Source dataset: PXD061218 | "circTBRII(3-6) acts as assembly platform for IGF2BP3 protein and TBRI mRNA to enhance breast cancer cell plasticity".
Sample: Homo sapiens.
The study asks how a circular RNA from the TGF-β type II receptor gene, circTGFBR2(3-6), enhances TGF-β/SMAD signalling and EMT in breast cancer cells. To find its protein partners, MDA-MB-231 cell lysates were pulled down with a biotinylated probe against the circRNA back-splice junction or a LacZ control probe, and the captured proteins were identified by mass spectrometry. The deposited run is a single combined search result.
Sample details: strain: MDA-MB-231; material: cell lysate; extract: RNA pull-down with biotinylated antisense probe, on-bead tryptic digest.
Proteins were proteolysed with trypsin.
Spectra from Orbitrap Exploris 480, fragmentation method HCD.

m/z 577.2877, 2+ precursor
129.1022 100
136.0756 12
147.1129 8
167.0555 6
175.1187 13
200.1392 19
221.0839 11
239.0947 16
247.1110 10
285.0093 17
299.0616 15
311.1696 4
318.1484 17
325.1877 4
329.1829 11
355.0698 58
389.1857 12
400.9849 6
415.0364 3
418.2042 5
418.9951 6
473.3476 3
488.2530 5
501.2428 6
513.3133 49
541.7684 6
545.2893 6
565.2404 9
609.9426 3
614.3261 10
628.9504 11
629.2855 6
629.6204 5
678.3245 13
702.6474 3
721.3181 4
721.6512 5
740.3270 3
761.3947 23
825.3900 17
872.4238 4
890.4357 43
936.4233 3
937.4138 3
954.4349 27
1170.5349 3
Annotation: 175.1187 -> y1; 418.2042 -> y3; 565.2404 -> y4; 678.3245 -> y5; 825.3900 -> y6; 954.4349 -> y7; 541.7684 -> y8++; 200.1392 -> b2; 329.1829 -> b3; 501.2428 -> y4-CH4SO; 614.3261 -> y5-CH4SO; 761.3947 -> y6-CH4SO; 890.4357 -> y7-CH4SO; 936.4233 -> y7-H2O; 937.4138 -> y7-NH3; 311.1696 -> b3-H2O; 545.2893 -> precursor-CH4SO++
Candidate: AKEFLM(+15.99)ENR - 99%
Modifications: oxidation on M6; Formula: C49H80N14O16S; Calculated mass: 1152.5597 Da; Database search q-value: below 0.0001; Neutral mass: 1152.561 Da